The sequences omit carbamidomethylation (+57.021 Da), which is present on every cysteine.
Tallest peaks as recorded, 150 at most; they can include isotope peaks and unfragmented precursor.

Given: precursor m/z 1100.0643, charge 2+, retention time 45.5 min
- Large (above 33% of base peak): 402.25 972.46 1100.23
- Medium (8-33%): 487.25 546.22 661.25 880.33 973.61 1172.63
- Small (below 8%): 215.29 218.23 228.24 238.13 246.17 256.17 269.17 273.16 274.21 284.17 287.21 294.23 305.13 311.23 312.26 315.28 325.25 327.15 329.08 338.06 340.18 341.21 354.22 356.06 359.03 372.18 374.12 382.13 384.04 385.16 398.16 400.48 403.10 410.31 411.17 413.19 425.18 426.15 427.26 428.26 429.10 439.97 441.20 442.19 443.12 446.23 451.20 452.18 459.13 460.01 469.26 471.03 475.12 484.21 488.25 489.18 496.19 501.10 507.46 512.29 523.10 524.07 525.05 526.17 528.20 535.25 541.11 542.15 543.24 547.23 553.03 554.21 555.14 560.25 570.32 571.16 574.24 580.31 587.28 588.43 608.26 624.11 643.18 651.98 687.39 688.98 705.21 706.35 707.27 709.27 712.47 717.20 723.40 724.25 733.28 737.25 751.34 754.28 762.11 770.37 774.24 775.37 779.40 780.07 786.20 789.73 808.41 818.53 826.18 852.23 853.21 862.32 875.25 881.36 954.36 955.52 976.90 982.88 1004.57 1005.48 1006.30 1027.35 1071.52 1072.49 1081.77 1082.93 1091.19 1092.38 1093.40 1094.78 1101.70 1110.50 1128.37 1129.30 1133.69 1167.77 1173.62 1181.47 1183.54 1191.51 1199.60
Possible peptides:
* KGSTITYEFTVPTLDGSPSAK - 0.99
Modified residues: none
Formula: C98H155N23O34
Precursor error: +1.5 ppm
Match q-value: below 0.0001
Source protein: Uncharacterized protein YoeB (yoeB, O34841)
Residues: 140-160
Order not fixed by the main ion series: K1-S3, P12-T13, A20-K21
Annotation: y10 972.46, y4 402.25, y6 546.22, y10 M+1 973.61, b5 487.25, b8 880.33, y12 1172.63, y7 661.25, precursor-H2O++ 1091.19, b7 751.34, b5-H2O 469.26, b6 588.43, y10-H2O 954.36, a5 459.13, y5 489.18, b9 1027.35, y4-H2O 384.04, b10 1128.37, y2 218.23, y8 774.24, b10-H2O 1110.50, y11 1071.52, y4 M+1 403.10, b8 M+1 881.36, b4 374.12, b6-H2O 570.32, y3 305.13, y6 M+1 547.23, y12 M+1 1173.62, b10 M+1 1129.30, b3 273.16, y11 M+1 1072.49, y10-H2O M+1 955.52, y8 M+1 775.37, b5 M+1 488.25

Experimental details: Taxon: Bacillus subtilis subsp. subtilis NCIB 3610 = ATCC 6051 = DSM 10. Sample conditions: strain: NCIB 3610; material: pellicle biofilm cells; time: 28 h. Enzyme: trypsin. Fragmented using HCD. Fragment tolerance: 0.5 m/z.